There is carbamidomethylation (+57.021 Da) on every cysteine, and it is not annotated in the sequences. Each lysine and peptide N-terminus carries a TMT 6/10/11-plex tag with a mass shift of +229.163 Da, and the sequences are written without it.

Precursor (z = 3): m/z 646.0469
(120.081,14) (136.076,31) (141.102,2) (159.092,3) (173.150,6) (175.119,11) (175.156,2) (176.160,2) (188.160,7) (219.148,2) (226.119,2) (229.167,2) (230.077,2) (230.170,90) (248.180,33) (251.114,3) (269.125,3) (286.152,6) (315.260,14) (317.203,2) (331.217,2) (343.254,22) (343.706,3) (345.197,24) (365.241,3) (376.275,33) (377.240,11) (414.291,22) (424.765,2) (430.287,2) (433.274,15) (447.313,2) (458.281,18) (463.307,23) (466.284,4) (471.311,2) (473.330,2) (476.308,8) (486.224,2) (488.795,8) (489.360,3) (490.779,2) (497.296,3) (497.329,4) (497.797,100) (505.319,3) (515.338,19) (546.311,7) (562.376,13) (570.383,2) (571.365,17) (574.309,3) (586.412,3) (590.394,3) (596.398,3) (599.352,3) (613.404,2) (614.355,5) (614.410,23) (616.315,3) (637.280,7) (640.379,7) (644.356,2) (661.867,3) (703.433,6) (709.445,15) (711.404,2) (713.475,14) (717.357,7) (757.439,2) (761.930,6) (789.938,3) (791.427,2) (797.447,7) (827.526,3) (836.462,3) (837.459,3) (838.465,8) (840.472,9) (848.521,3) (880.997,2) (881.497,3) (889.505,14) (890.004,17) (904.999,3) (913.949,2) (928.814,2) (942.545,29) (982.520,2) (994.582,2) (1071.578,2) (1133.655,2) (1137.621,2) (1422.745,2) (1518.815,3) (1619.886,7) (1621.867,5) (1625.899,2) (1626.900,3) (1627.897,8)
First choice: LATVVNDERFVSK
Confidence: very high
Chemical formula: C81[13C]8H148N20[15N]2O25
Theoretical neutral mass: 1935.1195 Da
Precursor error: -0.3 ppm
Bonds covered: 12 of 12
Taxon: Homo sapiens
Assignments: F immonium (120.081), int ND (230.077), tag ion (230.170), int ER (286.152), a1 (315.260), b1 (343.254), y1 (376.275), b2 (414.291), y5-17^2 (424.765), y5^2 (433.274), y2 (463.307), y6-18^2 (488.795), b3-18 (497.329), y6^2 (497.797), b3 (515.338), y7-18^2 (546.311), y3 (562.376), a4 (586.412), b4-18 (596.398), b4 (614.410), y9^2 (661.867), y4 (709.445), y10^2 (711.404), b5 (713.475), y11^2 (761.930), y12^2 (797.447), b6 (827.526), y5-17 (848.521), b7 (942.545), y6 (994.582), b8 (1071.578)

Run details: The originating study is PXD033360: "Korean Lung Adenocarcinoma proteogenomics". Species of origin: Homo sapiens. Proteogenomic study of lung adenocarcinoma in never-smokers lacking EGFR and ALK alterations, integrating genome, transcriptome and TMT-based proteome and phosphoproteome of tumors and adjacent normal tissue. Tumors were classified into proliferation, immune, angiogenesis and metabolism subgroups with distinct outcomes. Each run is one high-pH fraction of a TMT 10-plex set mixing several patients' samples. Experimental condition: material: lung tissue; clinical group: never-smoker lung adenocarcinoma without EGFR or ALK alteration; extract: tryptic peptides, high-pH reversed-phase fraction, global proteome; fraction: 10. Enzyme used for proteolysis: trypsin. Mass spectrometer: Q Exactive. Fragmentation method: HCD.